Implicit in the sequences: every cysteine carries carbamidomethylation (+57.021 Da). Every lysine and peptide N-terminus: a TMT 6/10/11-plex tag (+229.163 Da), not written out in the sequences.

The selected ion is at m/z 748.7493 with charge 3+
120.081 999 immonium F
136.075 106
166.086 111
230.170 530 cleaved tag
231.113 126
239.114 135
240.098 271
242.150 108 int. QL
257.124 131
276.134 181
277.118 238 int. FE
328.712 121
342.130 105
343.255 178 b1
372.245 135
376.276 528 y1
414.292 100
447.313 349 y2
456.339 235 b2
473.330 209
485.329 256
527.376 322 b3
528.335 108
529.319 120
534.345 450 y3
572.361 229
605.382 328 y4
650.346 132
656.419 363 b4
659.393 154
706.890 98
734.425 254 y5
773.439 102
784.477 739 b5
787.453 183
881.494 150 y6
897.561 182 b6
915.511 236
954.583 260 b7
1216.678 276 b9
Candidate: LLAEQLGFDFFEASAK
Estimated probability: 99%
Molecular formula: C100[13C]8H164N20[15N]2O29
Calculated monoisotopic mass: 2243.2244 Da
Precursor error: +0.8 ppm
Backbone bonds with an ion: 14 of 15
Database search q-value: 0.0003
Protein's organism: Rattus norvegicus
Residues whose order the peaks leave open: F8-D9

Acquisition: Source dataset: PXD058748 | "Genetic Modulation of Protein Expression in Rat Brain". The sample is from Rattus norvegicus. Recorded for this sample: material: whole brain. Cleavage enzyme: trypsin. The fragmentation method was HCD, and the measurements were made on Orbitrap Fusion.